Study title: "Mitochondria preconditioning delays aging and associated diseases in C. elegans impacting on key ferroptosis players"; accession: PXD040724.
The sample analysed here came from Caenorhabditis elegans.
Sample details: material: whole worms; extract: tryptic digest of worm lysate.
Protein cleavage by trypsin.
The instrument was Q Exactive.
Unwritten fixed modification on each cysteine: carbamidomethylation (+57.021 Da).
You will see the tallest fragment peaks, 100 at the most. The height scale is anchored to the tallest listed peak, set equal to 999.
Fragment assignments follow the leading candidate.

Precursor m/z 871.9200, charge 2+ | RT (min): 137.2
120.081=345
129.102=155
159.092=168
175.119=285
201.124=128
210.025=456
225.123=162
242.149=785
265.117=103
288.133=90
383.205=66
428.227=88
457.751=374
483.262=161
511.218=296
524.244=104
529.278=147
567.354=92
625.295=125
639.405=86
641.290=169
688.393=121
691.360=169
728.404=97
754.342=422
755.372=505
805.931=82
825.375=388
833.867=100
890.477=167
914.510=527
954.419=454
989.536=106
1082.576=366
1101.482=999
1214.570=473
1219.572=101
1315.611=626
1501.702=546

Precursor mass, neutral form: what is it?
1741.825 Da, where the mass equals 2 times (m/z − 1.00728).

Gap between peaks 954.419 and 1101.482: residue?
Difference 147.063, in line with phenylalanine (F) (residue mass 147.068).

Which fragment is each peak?
120.081 Imm-F | 159.092 Imm-W | 175.119 y_1 | 225.123 b_2-NH3 | 242.149 b_2 | 265.117 int. TY | 288.133 int. WT | 428.227 b_3 | 524.244 y_4 | 529.278 b_4 | 625.295 y_5 | 754.342 y_6 | 825.375 y_7 | 954.419 y_8 | 1101.482 y_9 | 1214.570 y_10 | 1315.611 y_11 | 1501.702 y_12

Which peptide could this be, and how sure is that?
LQWTLFEAETYGER
Certainty: high, 99%

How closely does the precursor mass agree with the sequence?
Expected m/z 871.9229; deviation -3.3 ppm.

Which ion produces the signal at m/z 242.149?
mz=242.149; ion=b_2; description=the first 2 residues (LQ), charge 1+